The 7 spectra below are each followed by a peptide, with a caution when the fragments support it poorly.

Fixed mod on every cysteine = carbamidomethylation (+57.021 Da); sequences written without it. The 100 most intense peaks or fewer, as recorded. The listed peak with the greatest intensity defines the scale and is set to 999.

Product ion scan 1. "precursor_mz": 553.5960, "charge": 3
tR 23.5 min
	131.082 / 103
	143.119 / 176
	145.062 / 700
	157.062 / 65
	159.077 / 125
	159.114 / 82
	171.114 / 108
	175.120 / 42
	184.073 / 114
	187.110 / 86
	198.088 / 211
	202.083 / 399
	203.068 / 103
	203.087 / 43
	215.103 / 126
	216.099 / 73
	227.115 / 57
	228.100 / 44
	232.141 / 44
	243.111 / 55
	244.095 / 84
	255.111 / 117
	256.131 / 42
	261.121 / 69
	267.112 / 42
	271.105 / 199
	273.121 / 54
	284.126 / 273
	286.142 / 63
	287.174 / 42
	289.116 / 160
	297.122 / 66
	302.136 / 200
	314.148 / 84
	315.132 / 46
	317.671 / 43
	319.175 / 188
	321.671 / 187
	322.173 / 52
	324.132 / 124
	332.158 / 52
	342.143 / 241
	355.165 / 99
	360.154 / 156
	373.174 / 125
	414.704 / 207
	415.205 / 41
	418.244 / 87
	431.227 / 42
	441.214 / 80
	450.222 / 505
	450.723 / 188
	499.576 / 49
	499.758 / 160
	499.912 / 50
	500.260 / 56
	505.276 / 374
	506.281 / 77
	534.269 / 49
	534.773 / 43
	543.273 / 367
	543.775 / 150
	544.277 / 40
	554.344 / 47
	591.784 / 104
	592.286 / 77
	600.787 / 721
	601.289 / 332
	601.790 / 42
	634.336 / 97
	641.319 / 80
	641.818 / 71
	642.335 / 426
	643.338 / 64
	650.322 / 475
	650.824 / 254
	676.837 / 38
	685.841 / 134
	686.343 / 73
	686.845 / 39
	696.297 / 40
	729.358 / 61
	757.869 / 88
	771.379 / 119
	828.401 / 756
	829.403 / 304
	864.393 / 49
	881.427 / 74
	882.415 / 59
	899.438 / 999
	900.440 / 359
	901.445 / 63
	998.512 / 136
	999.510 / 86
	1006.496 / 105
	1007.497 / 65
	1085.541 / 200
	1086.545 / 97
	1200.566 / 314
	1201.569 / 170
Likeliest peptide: SGGSAVDSVAGEHSVSGR
Confidence in the match: 0.99
Runners-up: nothing close
Modified residues: none
Elemental formula: C65H107N23O28
Error: +0.3 ppm
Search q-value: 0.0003
Fragment matches:
m/z 899.438: y9
m/z 828.401: y8
m/z 600.787: y12^2
m/z 145.062: b2
m/z 450.222: y9^2
m/z 650.322: y13^2
m/z 642.335: y6
m/z 202.083: b3
m/z 505.276: y5
m/z 543.273: y11^2
m/z 900.440: y9 iso1
m/z 601.289: y12^2 iso1
m/z 1200.566: y12
m/z 829.403: y8 iso1
m/z 284.126: internal VDS-H2O
m/z 650.824: y13^2 iso1
m/z 342.143: b5-H2O
m/z 198.088: internal GSA-H2O
m/z 414.704: y8^2
m/z 1085.541: y11
m/z 302.136: internal VDS
m/z 271.105: b4-H2O
m/z 450.723: y9^2 iso1
m/z 319.175: y3
m/z 321.671: y6^2
m/z 143.119: internal AV-CO
m/z 1201.569: y12 iso1
m/z 499.758: y10^2
m/z 289.116: b4
m/z 360.154: b5
m/z 543.775: y11^2 iso1
m/z 998.512: y10
m/z 685.841: y14^2
m/z 215.103: internal VD
m/z 159.077: internal SA
m/z 373.174: internal SAVD
m/z 324.132: internal GEH
m/z 771.379: y7
m/z 184.073: b3-H2O
m/z 171.114: internal AV
m/z 591.784: y12-H2O^2
m/z 131.082: internal SA-CO
m/z 203.068: internal DS
m/z 1086.545: y11 iso1
m/z 757.869: y16^2
m/z 418.244: y4
m/z 187.110: internal SV
m/z 999.510: y10 iso1
m/z 159.114: internal SV-CO
m/z 641.319: y13-H2O^2
m/z 441.214: b6-H2O
m/z 592.286: y12-H2O^2 iso1
m/z 506.281: y5 iso1
m/z 881.427: y9-H2O
m/z 216.099: internal GSA
m/z 686.343: y14^2 iso1
m/z 641.818: y13-H2O^2 iso1
m/z 261.121: a4
m/z 643.338: y6 iso1
m/z 286.142: internal AVD
m/z 901.445: y9 iso2
m/z 729.358: y15^2
m/z 882.415: y9-NH3
m/z 500.260: y10^2 iso1
m/z 273.121: internal GGSA
m/z 332.158: a5
m/z 322.173: y6^2 iso1
m/z 534.269: y11-H2O^2
m/z 232.141: y2
m/z 534.773: y11-H2O^2 iso1
m/z 203.087: b3 iso1
m/z 601.790: y12^2 iso2
m/z 175.120: y1
m/z 267.112: internal EH
m/z 415.205: y8^2 iso1
m/z 544.277: y11^2 iso2
m/z 686.845: y14^2 iso2
m/z 676.837: y14-H2O^2

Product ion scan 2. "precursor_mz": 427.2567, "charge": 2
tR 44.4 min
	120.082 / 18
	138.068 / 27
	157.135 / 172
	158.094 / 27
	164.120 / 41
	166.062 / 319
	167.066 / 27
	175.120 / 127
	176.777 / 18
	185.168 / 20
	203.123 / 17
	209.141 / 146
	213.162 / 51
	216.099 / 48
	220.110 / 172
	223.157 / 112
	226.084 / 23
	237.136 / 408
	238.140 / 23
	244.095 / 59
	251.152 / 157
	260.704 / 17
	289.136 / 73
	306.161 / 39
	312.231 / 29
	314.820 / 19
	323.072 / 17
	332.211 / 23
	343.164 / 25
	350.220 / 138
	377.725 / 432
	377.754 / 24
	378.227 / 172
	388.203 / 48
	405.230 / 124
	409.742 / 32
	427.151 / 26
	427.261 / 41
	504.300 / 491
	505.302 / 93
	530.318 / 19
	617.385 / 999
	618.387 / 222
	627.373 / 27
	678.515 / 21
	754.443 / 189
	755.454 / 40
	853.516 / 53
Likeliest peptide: VHLVVMR
Confidence in the match: 0.99
Runners-up: nothing close
Modified residues: none
Elemental formula: C38H68N12O8S
Error: -1.8 ppm
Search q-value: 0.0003
Fragment matches:
m/z 617.385: y5
m/z 504.300: y4
m/z 377.725: y6^2
m/z 237.136: b2
m/z 618.387: y5 iso1
m/z 754.443: y6
m/z 378.227: y6^2 iso1
m/z 251.152: internal HL
m/z 209.141: a2
m/z 350.220: b3
m/z 175.120: y1
m/z 405.230: y3
m/z 223.157: internal HL-CO
m/z 505.302: y4 iso1
m/z 289.136: y2-NH3
m/z 853.516: p
m/z 213.162: internal LV
m/z 388.203: y3-NH3
m/z 427.261: p^2
m/z 306.161: y2
m/z 312.231: internal LVV
m/z 158.094: y1-NH3
m/z 332.211: b3-H2O
m/z 238.140: b2 iso1
m/z 185.168: internal LV-CO

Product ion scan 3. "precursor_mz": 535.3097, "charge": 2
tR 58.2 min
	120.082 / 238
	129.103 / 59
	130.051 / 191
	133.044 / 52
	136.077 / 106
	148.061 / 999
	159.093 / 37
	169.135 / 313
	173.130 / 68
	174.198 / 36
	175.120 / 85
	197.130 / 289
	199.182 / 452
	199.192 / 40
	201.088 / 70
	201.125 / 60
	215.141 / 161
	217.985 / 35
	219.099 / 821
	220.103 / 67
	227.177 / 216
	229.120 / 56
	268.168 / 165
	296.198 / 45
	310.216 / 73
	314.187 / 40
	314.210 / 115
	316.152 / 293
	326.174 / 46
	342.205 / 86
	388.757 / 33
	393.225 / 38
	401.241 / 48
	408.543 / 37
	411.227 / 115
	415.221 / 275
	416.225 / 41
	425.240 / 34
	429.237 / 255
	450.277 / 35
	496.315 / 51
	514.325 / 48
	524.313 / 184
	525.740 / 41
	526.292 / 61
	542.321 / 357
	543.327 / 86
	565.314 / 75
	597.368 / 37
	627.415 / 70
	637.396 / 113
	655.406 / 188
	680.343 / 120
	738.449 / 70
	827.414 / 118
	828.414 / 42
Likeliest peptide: IISLDLPVAE
Confidence in the match: 0.95
Runners-up: nothing close
Modified residues: none
Elemental formula: C49H84N10O16
Error: -1.7 ppm
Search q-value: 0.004
Fragment matches:
m/z 148.061: y1
m/z 219.099: y2
m/z 199.182: a2
m/z 542.321: b5
m/z 169.135: internal PV-CO
m/z 316.152: internal SLD
m/z 197.130: internal PV
m/z 415.221: y4
m/z 429.237: internal ISLD
m/z 227.177: b2
m/z 130.051: y1-H2O
m/z 655.406: b6
m/z 524.313: b5-H2O
m/z 268.168: internal PVA
m/z 314.210: b3
m/z 637.396: b6-H2O
m/z 543.327: b5 iso1
m/z 342.205: internal LDL
m/z 310.216: internal LPV
m/z 627.415: a6
m/z 201.088: y2-H2O
m/z 173.130: internal IS-CO
m/z 220.103: y2 iso1
m/z 201.125: internal IS
m/z 229.120: internal LD
m/z 514.325: a5
m/z 326.174: internal DLP
m/z 296.198: b3-H2O
m/z 416.225: y4 iso1
m/z 425.240: internal DLPV

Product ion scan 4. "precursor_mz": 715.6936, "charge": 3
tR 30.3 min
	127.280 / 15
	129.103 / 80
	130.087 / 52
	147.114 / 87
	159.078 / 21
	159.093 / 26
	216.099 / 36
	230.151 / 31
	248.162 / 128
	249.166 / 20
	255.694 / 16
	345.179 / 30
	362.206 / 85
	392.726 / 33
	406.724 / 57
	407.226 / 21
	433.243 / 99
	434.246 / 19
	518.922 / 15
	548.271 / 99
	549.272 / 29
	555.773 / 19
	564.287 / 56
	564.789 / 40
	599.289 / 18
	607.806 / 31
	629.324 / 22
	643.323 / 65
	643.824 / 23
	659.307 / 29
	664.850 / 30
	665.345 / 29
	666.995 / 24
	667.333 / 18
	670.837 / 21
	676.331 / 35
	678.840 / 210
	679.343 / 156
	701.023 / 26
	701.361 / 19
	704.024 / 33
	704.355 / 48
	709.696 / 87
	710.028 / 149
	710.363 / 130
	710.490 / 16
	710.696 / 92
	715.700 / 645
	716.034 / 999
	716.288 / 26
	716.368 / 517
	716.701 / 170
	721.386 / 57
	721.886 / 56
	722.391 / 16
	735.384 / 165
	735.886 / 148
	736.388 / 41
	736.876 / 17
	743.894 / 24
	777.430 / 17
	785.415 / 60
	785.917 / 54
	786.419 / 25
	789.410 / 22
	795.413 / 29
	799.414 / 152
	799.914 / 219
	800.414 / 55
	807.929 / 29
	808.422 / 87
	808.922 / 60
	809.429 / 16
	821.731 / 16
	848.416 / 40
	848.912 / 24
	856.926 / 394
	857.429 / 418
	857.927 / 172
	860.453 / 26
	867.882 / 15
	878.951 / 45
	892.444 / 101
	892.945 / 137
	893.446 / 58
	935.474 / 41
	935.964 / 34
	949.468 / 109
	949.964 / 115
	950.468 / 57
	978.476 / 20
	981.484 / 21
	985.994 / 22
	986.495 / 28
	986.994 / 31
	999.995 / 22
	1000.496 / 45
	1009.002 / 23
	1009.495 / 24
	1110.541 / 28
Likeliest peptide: LARGREEWESAALQN[+0.9840]ANTK
Confidence in the match: 0.99
Runners-up: nothing close
Modified residues: deamidation on N15
Elemental formula: C90H145N29O32
Error: -1.0 ppm
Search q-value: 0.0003
Fragment matches:
m/z 716.034: p^3 iso1
m/z 715.700: p^3
m/z 716.368: p^3 iso2
m/z 857.429: b15^2 iso1
m/z 856.926: b15^2
m/z 799.914: b14^2 iso1
m/z 678.840: b12^2
m/z 857.927: b15^2 iso2
m/z 716.701: p^3 iso3
m/z 735.384: b13^2
m/z 679.343: b12^2 iso1
m/z 799.414: b14^2
m/z 710.028: p-NH3^3
m/z 735.886: b13^2 iso1
m/z 892.945: b16^2 iso1
m/z 710.363: p-NH3^3 iso1
m/z 248.162: y2
m/z 949.964: b17^2 iso1
m/z 949.468: b17^2
m/z 892.444: b16^2
m/z 433.243: y4
m/z 548.271: y5
m/z 710.696: p-NH3^3 iso2
m/z 709.696: p-H2O^3
m/z 147.114: y1
m/z 362.206: y3
m/z 129.103: y1-H2O
m/z 643.323: b11^2
m/z 893.446: b16^2 iso2
m/z 950.468: b17^2 iso2
m/z 406.724: b7^2
m/z 564.287: b9^2
m/z 800.414: b14^2 iso2
m/z 130.087: y1-NH3
m/z 1000.496: b18^2 iso1
m/z 736.388: b13^2 iso2
m/z 848.416: b15-NH3^2
m/z 564.789: b9^2 iso1
m/z 216.099: internal NT
m/z 676.331: y6
m/z 230.151: y2-H2O
m/z 607.806: b10^2
m/z 345.179: y3-NH3
m/z 795.413: b7-NH3
m/z 549.272: y5 iso1
m/z 659.307: y6-NH3
m/z 1110.541: b9-NH3
m/z 159.093: imm. W
m/z 860.453: y8
m/z 848.912: b15-NH3^2 iso1
m/z 643.824: b11^2 iso1
m/z 789.410: y7
m/z 999.995: b18^2
m/z 407.226: b7^2 iso1
m/z 159.078: internal SA
m/z 249.166: y2 iso1
m/z 434.246: y4 iso1
m/z 555.773: b9-NH3^2
m/z 599.289: b10-NH3^2

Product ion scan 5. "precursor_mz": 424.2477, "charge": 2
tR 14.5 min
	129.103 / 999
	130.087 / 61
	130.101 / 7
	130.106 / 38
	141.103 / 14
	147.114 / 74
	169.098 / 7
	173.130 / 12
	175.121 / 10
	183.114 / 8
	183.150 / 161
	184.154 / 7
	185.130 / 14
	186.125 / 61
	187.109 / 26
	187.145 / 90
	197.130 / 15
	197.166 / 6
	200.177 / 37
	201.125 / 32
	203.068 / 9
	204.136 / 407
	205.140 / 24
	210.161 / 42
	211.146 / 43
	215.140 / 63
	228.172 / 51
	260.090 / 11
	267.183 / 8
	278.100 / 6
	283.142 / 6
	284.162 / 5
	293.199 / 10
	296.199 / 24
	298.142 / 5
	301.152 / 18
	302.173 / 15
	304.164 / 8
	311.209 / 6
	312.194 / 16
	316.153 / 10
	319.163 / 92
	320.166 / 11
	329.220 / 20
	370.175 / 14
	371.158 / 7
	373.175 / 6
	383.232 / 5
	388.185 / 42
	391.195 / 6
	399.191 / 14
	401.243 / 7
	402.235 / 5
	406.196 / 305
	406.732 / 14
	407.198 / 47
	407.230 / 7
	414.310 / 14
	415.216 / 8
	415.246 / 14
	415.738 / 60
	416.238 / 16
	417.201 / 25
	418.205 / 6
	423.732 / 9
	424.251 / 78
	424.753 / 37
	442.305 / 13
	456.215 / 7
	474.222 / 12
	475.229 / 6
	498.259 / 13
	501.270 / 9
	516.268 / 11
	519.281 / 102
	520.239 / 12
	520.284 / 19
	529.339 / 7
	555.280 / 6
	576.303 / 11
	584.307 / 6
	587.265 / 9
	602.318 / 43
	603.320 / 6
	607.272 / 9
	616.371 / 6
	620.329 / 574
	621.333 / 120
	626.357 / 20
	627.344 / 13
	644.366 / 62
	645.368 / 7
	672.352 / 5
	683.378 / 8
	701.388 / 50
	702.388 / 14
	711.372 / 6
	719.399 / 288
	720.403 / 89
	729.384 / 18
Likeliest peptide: KVTISDGK
Confidence in the match: 0.99
Runners-up: nothing close
Modified residues: none
Elemental formula: C36H66N10O13
Error: -0.3 ppm
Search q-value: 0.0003
Fragment matches:
m/z 129.103: y1-H2O
m/z 620.329: y6
m/z 204.136: y2
m/z 406.196: y4
m/z 719.399: y7
m/z 621.333: y6 iso1
m/z 519.281: y5
m/z 319.163: y3
m/z 187.145: internal TI-CO
m/z 720.403: y7 iso1
m/z 424.251: p^2
m/z 147.114: y1
m/z 215.140: internal TI
m/z 644.366: b6
m/z 186.125: y2-H2O
m/z 130.087: y1-NH3
m/z 415.738: p-NH3^2
m/z 228.172: b2
m/z 701.388: b7
m/z 407.198: y4 iso1
m/z 602.318: y6-H2O
m/z 211.146: b2-NH3
m/z 388.185: y4-H2O
m/z 210.161: b2-H2O
m/z 130.106: y1-H2O iso1
m/z 424.753: p^2 iso1
m/z 200.177: a2
m/z 201.125: internal VT
m/z 187.109: y2-NH3
m/z 417.201: internal TISD
m/z 205.140: y2 iso1
m/z 329.220: b3
m/z 626.357: b6-H2O
m/z 520.284: y5 iso1
m/z 301.152: y3-H2O
m/z 312.194: b3-NH3
m/z 416.238: p-NH3^2 iso1
m/z 302.173: internal TIS
m/z 197.130: internal TI-H2O
m/z 414.310: a4
m/z 415.246: p-H2O^2
m/z 702.388: b7 iso1
m/z 627.344: b6-NH3
m/z 442.305: b4
m/z 173.130: internal VT-CO
m/z 260.090: internal SDG
m/z 320.166: y3 iso1
m/z 316.153: internal ISD
m/z 501.270: y5-H2O
m/z 203.068: internal SD
m/z 183.114: internal VT-H2O
m/z 683.378: b7-H2O
m/z 401.243: internal VTIS
m/z 645.368: b6 iso1
m/z 529.339: b5
m/z 311.209: b3-H2O
m/z 373.175: internal ISDG
m/z 418.205: internal TISD iso1
m/z 616.371: a6
m/z 603.320: y6-H2O iso1
m/z 298.142: internal ISD-H2O
m/z 284.162: internal TIS-H2O

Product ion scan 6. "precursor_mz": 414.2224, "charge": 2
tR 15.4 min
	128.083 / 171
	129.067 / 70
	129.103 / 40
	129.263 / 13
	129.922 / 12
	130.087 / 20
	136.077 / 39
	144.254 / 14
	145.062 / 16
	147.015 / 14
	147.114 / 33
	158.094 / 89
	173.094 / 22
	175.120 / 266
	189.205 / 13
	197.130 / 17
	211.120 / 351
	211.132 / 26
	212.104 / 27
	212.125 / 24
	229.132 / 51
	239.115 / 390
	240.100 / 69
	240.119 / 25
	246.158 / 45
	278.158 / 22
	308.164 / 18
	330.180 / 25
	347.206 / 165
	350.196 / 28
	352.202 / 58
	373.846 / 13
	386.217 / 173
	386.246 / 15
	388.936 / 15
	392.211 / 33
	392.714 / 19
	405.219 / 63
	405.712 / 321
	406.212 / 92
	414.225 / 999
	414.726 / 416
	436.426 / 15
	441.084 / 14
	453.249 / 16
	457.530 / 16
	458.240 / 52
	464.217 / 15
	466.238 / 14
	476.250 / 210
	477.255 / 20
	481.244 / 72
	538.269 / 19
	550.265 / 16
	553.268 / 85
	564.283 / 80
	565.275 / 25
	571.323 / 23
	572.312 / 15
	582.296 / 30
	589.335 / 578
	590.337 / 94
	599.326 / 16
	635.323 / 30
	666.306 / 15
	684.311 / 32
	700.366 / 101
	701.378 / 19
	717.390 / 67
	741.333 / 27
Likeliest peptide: unknown

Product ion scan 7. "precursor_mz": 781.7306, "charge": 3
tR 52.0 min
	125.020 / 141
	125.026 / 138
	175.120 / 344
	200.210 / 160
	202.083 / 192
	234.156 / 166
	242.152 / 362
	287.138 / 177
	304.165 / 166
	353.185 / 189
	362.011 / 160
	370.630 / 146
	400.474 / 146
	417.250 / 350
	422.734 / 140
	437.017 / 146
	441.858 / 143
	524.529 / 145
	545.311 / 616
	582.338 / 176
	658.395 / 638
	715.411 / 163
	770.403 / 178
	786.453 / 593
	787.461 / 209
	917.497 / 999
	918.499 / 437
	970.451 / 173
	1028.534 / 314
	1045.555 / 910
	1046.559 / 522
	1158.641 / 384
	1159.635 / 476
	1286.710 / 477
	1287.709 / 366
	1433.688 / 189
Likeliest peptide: NSSGPSASQLQQLQMQLQLER
Confidence in the match: 0.99
Runners-up: nothing close
Modified residues: none
Elemental formula: C96H163N31O35S
Error: +2.2 ppm
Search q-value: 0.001
Fragment matches:
m/z 917.497: y7
m/z 1045.555: y8
m/z 658.395: y5
m/z 545.311: y4
m/z 786.453: y6
m/z 1046.559: y8 iso1
m/z 1286.710: y10
m/z 1159.635: y9 iso1
m/z 918.499: y7 iso1
m/z 1158.641: y9
m/z 1287.709: y10 iso1
m/z 242.152: internal QL
m/z 417.250: y3
m/z 175.120: y1
m/z 1028.534: y8-NH3
m/z 787.461: y6 iso1
m/z 202.083: b2
m/z 287.138: y2-NH3
m/z 304.165: y2

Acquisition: The protease here was trypsin. Peptides were fragmented with HCD and the spectra were recorded on Orbitrap Exploris 480.